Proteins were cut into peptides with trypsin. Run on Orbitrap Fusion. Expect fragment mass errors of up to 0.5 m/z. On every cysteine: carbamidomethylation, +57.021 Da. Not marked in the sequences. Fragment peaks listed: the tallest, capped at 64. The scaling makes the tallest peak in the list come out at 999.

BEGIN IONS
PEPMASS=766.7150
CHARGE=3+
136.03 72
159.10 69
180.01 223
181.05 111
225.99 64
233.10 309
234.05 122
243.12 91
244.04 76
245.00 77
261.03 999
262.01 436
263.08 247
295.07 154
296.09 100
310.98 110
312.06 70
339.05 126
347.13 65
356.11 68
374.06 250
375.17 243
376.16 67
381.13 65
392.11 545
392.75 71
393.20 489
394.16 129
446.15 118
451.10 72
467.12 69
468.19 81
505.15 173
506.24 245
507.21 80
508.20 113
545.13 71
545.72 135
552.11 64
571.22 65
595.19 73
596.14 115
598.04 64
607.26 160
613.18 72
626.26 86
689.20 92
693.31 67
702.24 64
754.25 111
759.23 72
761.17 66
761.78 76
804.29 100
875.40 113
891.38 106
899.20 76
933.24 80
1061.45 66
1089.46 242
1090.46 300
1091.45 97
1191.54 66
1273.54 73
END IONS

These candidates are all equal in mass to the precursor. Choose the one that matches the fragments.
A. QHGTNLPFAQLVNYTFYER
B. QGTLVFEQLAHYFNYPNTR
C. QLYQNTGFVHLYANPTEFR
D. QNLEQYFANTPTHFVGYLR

Final answer: D, QNLEQYFANTPTHFVGYLR. Per candidate, the matched b and y ions number 5 for A, 2 for B, 4 for C and 14 for D.

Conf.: 99%
Interpreted peaks: 136.03 [imm. Y], 243.12 [b(2)], 339.05 [b(3)-NH3], 356.11 [b(3)], 446.15 [y(7) 2+], 451.10 [y(3)], 467.12 [b(4)-H2O], 468.19 [b(4)-NH3], 508.20 [y(4)], 545.13 [y(9) 2+], 595.19 [b(5)-H2O], 607.26 [y(5)], 613.18 [b(5)], 754.25 [y(6)], 759.23 [b(6)-NH3], 761.78 [y(13) 2+], 891.38 [y(7)], 1089.46 [y(9)], 1090.46 [b(9)-H2O], 1091.45 [b(9)-H2O isotope], 1191.54 [b(10)-H2O]